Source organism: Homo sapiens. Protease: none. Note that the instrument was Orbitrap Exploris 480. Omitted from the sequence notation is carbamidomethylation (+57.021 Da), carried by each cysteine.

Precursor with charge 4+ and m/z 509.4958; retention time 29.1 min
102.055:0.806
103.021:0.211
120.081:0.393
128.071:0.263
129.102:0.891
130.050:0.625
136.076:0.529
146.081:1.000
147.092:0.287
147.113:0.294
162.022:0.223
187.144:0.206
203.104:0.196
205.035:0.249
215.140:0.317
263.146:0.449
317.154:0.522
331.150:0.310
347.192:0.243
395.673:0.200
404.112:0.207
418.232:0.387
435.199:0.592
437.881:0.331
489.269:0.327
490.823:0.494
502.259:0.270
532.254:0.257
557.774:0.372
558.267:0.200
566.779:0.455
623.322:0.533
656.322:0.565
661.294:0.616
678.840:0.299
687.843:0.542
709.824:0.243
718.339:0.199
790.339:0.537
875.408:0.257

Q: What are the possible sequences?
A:
  YRDPEEIEKEEQAAAEK - secure, 99%

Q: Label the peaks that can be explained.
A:
y1+	147.11
y3+	347.19
y4+	418.23
y5+	489.27
y8+	875.41
y9++	502.26
y10++	566.78
y11++	623.32
y12++	687.84
b3+	435.20
b4+	532.25
b5+	661.29
b5++	331.15
b6+	790.34
b6++	395.67
b11++	709.82
y1-H2O+	129.10
y10-H2O++	557.77
y10-NH3++	558.27
y12-H2O++	678.84
imm(E)	102.06
imm(Y)	136.08

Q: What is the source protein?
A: Small ribosomal subunit protein uS2B (RPSA2, A0A8I5KQE6), residues 204 to 220 (not unique: other genes encoding it, 1).

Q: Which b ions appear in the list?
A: b3, b4, b5, b6 and b11.